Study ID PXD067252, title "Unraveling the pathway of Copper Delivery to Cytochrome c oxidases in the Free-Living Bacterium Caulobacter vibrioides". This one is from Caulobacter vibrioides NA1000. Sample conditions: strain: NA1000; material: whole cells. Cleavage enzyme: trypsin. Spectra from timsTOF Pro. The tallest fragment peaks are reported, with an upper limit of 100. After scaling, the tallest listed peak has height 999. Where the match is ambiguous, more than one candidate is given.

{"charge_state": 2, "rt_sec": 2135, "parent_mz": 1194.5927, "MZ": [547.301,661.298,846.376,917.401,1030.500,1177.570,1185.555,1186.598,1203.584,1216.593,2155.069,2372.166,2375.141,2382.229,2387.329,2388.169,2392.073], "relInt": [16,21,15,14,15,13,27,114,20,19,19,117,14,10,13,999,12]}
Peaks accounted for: 547.30 y5, 1186.60 y12, 661.30 b7, 846.38 b9, 917.40 b10, 1030.50 b11, 1185.56 b13-17, 2388.17 precursor
Assignment: YANGPSAGQAITAPGSLNGNGLAMR - 90%
Theoretical neutral mass: 2387.1652 Da; Precursor mass error: +2.4 ppm; Cleavages seen: 6 of 24; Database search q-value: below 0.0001; Protein: TonB-dependent receptor SucA (CCNA_01194, A0A0H3C7C3); Species: Caulobacter vibrioides; Measured neutral mass: 2387.171 Da